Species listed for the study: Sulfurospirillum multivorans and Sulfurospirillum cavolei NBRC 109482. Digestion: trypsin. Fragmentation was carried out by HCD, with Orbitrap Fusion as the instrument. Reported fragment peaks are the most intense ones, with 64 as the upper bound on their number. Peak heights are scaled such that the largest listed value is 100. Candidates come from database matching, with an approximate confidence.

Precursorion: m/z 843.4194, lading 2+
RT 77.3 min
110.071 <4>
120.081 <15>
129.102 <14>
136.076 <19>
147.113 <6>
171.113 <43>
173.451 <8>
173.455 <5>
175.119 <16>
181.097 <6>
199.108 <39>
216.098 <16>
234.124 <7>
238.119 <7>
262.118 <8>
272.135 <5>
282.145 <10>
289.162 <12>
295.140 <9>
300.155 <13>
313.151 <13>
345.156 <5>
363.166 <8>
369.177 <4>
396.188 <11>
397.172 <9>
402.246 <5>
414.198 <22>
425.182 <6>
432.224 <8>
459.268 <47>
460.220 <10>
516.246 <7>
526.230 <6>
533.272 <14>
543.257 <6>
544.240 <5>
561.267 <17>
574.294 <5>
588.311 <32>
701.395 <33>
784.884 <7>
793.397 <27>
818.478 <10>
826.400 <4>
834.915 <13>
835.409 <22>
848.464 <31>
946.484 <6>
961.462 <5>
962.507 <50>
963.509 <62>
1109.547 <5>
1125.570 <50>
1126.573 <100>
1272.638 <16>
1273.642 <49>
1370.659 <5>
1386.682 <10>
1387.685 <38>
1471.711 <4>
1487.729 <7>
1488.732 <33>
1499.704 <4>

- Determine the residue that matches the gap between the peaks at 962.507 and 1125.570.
  For a gap of 163.063, the match is tyrosine (Y), with residue mass 163.063.

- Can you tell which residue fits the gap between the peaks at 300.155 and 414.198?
  The gap is 114.043, which matches asparagine (N), residue mass 114.043.

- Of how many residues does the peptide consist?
  14 amino acid residues.

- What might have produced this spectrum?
  TPTNFYNFLEGLNR
Probability: 0.99

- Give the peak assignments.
  y1 = 175.12, y2 = 289.16, y3 = 402.25, y4 = 459.27, y5 = 588.31, y6 = 701.40, y7 = 848.46, y8 = 962.51, y9 = 1125.57, y10 = 1272.64, y11 = 1386.68, y12 = 1487.73, b2 = 199.11, b3 = 300.16, b4 = 414.20, b5 = 561.27, y2-NH3 = 272.14, b2-H2O = 181.10, b3-H2O = 282.15, b4-H2O = 396.19, b4-NH3 = 397.17, b5-H2O = 543.26, b5-NH3 = 544.24, a2 = 171.11, a5 = 533.27, internal TN = 216.10, internal NF-CO = 234.12, internal NF = 262.12, internal PTN-H2O = 295.14, internal PTN = 313.15, internal TNF-H2O = 345.16, internal TNF = 363.17, internal NFY = 425.18, internal PTNF = 460.22, internal TNFY = 526.23, imm. F = 120.08, imm. Y = 136.08

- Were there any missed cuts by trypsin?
  Count: 0.

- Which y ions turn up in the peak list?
  y1, y2, y3, y4, y5, y6, y7, y8, y9, y10, y11 and y12.

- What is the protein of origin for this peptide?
  Pilus assembly protein PilO (CFH80_02580, A0A2D3WCR0, Sulfurospirillum cavolei), residues 131 to 144; the same sequence is also encoded elsewhere (other genes: 1).